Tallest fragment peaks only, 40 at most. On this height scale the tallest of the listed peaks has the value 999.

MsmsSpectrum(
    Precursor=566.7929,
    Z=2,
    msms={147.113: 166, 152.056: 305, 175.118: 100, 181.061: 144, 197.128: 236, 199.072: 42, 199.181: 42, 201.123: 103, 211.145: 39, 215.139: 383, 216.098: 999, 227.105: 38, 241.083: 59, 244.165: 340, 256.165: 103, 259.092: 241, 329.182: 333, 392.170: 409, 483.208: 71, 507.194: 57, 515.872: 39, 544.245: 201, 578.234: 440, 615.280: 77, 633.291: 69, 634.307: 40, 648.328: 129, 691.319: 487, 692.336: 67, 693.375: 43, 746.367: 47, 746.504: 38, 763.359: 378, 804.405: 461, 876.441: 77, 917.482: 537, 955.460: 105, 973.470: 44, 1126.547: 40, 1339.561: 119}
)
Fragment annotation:
| m/z | ion |
|---|---|
| 175.118 | y(1) +R |
| 392.170 | y(3) +GC[+57.0215] |
| 507.194 | y(4) +D |
| 578.234 | y(5) +A |
| 691.319 | y(6) +L |
| 804.405 | y(7) +L |
| 917.482 | y(8) +I |
| 216.098 | b(2) +SQ |
| 329.182 | b(3) +I |
| 199.072 | b(2)-NH3 |
Candidate: SQILLADGC[+57.0215]R
ID confidence: 0.99
Modified residues: carbamidomethylation on C9 | Theoretical neutral mass: 1131.5706 Da | Explained intensity: 51% | Bonds covered: 7 of 9 | Taxon: Caenorhabditis elegans | Precursor neutral mass: 1131.571 Da

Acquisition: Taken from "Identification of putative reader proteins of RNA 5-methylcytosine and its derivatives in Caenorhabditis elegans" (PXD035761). The sample analysed here came from Caenorhabditis elegans. Conditions of this sample: material: whole worm lysate, RNA bait pulldown; time: gravid adult; medium: NGM plates with E. coli HB101. Peptides were produced with trypsin as the protease. Mass spectrometer used: Q Exactive. Note that fragments of known charge are reported as if singly charged.